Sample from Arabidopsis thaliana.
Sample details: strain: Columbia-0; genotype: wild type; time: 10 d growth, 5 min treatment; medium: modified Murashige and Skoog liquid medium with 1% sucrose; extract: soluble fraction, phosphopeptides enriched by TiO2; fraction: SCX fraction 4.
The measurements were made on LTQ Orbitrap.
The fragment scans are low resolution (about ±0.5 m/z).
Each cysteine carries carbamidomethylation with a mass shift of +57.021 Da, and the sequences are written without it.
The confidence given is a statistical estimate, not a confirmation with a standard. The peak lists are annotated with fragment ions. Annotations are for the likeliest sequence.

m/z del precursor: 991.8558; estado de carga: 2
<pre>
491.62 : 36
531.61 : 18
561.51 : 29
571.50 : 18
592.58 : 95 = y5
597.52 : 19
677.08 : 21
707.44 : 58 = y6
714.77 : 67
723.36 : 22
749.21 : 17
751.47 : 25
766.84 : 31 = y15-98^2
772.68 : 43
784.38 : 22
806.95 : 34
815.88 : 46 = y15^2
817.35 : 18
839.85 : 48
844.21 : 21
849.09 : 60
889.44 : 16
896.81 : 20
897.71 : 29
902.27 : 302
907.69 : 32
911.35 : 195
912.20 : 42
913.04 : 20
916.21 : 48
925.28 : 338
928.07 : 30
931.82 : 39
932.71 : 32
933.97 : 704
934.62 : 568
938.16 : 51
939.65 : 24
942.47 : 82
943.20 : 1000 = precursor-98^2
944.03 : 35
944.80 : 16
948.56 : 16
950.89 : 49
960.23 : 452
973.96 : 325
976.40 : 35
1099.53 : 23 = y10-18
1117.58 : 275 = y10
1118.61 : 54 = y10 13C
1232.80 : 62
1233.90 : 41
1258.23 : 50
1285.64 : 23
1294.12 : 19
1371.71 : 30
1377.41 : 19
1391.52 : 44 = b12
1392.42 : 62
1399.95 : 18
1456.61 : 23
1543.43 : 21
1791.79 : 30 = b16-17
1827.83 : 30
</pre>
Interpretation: [+42.0106]-M[+15.9949]YSGSS[+79.9663]DGESHDTSTQR
Conf.: more likely than not, 65%
Lower-ranked matches: [+42.0106]-M[+15.9949]YSGS[+79.9663]SDGESHDTSTQR, less likely, 30%
Protein's organism: Arabidopsis thaliana
Measured neutral mass: 1981.697 Da